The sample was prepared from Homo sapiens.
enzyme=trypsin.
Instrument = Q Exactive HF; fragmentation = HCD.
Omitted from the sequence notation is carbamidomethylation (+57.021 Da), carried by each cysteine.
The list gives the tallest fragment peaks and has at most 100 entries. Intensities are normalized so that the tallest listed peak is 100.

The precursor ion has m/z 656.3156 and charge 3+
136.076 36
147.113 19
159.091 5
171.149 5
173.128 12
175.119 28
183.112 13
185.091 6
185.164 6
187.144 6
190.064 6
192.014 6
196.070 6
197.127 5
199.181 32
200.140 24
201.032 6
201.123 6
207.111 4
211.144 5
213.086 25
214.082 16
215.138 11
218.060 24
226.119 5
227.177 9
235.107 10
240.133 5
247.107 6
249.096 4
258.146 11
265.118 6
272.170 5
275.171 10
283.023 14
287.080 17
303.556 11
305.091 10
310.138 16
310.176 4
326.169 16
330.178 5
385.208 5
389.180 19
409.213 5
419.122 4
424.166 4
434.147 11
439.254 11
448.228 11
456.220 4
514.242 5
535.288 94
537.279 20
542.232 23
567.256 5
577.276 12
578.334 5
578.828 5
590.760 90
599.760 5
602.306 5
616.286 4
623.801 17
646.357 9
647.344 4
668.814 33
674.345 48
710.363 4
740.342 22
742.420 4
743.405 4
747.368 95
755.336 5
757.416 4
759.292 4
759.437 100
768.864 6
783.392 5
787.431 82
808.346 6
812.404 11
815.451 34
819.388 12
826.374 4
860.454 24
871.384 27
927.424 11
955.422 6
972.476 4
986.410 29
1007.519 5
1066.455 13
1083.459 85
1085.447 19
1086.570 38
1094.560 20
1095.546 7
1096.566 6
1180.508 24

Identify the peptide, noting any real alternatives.
RISETSLPPDMYECLR (secure)

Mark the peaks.
imm(Y) = 136.076 | y1 = 175.119 | internal PPD = 310.138 | b7-H2O^2+ = 385.208 | y3 = 448.228 | y8^2+ = 542.232 | y4 = 577.276 | y9^2+ = 590.760 | b6 = 674.345 | y5 = 740.342 | a7 = 759.437 | b7 = 787.431 | y6 = 871.384 | y7 = 986.410 | y8 = 1083.459 | b10 = 1096.566 | y9 = 1180.508